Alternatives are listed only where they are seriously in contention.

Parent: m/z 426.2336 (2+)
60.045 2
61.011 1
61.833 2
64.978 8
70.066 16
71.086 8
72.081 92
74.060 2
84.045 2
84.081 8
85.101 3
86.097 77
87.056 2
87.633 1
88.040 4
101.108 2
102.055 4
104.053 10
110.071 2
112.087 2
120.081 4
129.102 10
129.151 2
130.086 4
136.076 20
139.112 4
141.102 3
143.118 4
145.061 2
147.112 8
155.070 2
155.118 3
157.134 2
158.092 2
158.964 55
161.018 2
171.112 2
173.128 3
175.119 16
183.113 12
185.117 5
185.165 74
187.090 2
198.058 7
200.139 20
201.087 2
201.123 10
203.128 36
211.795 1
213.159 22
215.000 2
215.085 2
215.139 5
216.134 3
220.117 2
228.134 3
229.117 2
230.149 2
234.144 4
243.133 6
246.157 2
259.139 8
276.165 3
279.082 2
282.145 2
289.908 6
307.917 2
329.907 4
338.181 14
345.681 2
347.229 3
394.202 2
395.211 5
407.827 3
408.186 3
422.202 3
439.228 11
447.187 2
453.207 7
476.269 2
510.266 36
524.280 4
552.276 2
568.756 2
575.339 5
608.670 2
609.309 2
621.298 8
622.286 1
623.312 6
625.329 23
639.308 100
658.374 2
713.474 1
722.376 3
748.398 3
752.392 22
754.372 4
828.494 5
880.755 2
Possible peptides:
  VLEAYTR [99%]
Theoretical neutral mass: 850.4549 Da; Matched intensity: 55%; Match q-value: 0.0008; Source protein: AAA family ATPase, CDC48 subfamily protein (cdc48-6, A0A060HU21); Residues: 10-16; Species: Nitrososphaera viennensis; Observed mass: 850.453 Da; Order not fixed by the main ion series: none
Assigned peaks:
ion	m/z
y1	175.119
y2	276.165
y3	439.228
y4	510.266
y5	639.308
y6	752.392
b2	213.159
y1-17	158.092
y2-17	259.139
y3-17	422.202
y5-18	621.298
y5-17	622.286
a2	185.165
EA internal	201.087
LE-28 internal	215.139
LE internal	243.133
Imm-V	72.081
Imm-T	74.060
Imm-E-18	84.045
Imm-L/I	86.097
Imm-E	102.055
Imm-R-17	112.087
Imm-Y	136.076

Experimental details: Sample origin: Nitrososphaera viennensis EN76. Conditions of this sample: strain: EN76; material: membrane fraction; medium: freshwater medium with ammonium chloride and pyruvate; setting: continuous bioreactor culture; extract: n-dodecyl-beta-D-maltoside solubilised membrane proteins, gel bands. Digestion: trypsin. Instrument of acquisition: Q Exactive HF. Charge deconvolution was applied to those fragments whose charge was readable.